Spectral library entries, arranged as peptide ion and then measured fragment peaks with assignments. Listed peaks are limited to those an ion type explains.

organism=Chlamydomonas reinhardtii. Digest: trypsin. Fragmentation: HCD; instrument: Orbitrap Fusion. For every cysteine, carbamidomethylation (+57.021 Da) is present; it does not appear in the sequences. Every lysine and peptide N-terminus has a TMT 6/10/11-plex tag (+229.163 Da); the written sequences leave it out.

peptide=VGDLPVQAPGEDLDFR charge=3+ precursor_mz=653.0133
101.071	8	imm. Q
102.055	2	imm. E
120.081	8	imm. F
155.082	3	internal PG
169.097	2	internal AP
169.134	3	internal PV-CO
175.119	5	y1
197.128	5	internal PV
230.171	16	tag ion
284.124	2	internal PGE
322.188	34	y2
325.186	11	internal PVQ
329.239	2	b1
399.152	3	internal PGED
474.726	17	y8++
501.287	36	b3
550.300	7	y4
614.372	100	b4
627.267	3	internal PGEDLD
665.333	7	y5
711.425	6	b5
782.498	7	a6
794.371	6	y6
810.496	36	b6
851.389	21	y7
910.559	3	a7
938.555	11	b7
948.443	82	y8
1002.456	2	y9-NH3
1009.583	10	b8
1019.477	19	y9
1129.529	2	y10-H2O
1130.510	7	y10-NH3
1147.539	7	y10
1246.619	3	y11
Confidence: very high, 99%

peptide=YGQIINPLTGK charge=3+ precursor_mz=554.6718
183.150	15	internal PL-CO
211.144	8	internal PL
212.103	1	internal NP
215.139	1	internal LT
228.135	8	internal IN
230.171	7	tag ion
294.181	1	internal PLT-H2O
312.193	4	internal PLT
315.215	2	y4-H2O++
325.188	3	internal INP
341.220	2	internal IIN
363.740	9	y5-H2O++
372.745	9	y5++
376.276	12	y1
393.233	2	b1
429.769	2	y6++
433.298	44	y2
450.254	3	b2
516.334	2	y3-H2O
534.346	100	y3
548.999	2	precursor-NH3+++
550.322	4	a3
578.315	64	b3
629.420	3	y4-H2O
647.431	18	y4
663.404	13	a4
674.378	2	b4-NH3
691.399	94	b4
726.470	6	y5-H2O
744.484	46	y5
776.487	4	a5
804.484	39	b5
840.511	2	y6-H2O
841.498	3	y6-NH3
858.526	15	y6
890.531	5	a6
918.527	67	b6
Confidence: very high, 99%